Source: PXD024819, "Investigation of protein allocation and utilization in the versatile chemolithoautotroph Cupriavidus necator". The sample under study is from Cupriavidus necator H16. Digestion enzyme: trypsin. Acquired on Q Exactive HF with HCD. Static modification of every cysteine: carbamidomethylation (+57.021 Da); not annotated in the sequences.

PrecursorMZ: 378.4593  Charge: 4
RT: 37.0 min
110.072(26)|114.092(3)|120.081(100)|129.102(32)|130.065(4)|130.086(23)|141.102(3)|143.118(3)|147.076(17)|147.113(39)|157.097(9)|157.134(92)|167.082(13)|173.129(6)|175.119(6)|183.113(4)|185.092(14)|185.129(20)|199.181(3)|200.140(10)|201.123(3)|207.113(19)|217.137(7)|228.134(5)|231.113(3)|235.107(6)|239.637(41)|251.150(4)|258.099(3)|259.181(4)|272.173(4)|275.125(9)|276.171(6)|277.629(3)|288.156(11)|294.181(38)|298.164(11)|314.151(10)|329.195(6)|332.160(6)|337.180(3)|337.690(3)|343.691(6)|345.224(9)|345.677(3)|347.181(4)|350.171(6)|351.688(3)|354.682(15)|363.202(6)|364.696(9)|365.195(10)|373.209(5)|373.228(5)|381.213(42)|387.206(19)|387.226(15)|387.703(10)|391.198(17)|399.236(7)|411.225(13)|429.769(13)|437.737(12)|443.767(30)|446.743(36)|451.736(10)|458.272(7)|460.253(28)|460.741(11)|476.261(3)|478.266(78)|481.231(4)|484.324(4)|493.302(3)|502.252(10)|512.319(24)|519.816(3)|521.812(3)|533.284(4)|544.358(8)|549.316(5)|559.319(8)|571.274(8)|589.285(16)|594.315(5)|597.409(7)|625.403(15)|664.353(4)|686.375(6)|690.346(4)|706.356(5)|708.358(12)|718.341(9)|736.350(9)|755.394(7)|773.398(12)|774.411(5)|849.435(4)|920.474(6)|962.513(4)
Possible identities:
#1 AINIHHSFLPSFK (near certain)
Modified residues: none | Molecular formula: C72H107N19O17 | Mass error: -0.8 ppm | Bonds covered: 9 of 12 | From protein: Formyltetrahydrofolate deformylase (purU, Q0JZT6) | Species: Cupriavidus necator | Order taken from the database: A1-I2, N3-H5
Fragment ions: 110.07 = H immonium, 120.08 = F immonium, 129.10 = y1-H2O+, 130.09 = y1-NH3+, 147.11 = y1+, 157.10 = internal PS-CO, 157.13 = a2+, 167.08 = internal PS-H2O, 185.09 = internal PS, 185.13 = b2+, 200.14 = internal IN-CO, 207.11 = internal SF-CO, 228.13 = internal IN, 235.11 = internal SF, 239.64 = y4++, 251.15 = internal IH, 275.13 = internal HH, 276.17 = y2-H2O+, 294.18 = y2+, 314.15 = internal PSF-H2O, 332.16 = internal PSF, 343.69 = b6++, 363.20 = y3-H2O+, 365.20 = internal NIH, 381.21 = y3+, 387.21 = b7++, 451.74 = b8-H2O++, 460.25 = y4-H2O+, 460.74 = b8++, 478.27 = y4+, 502.25 = internal NIHH, 549.32 = b5+, 686.38 = b6+, 755.39 = b7-H2O+, 920.47 = b8+, 962.51 = y8+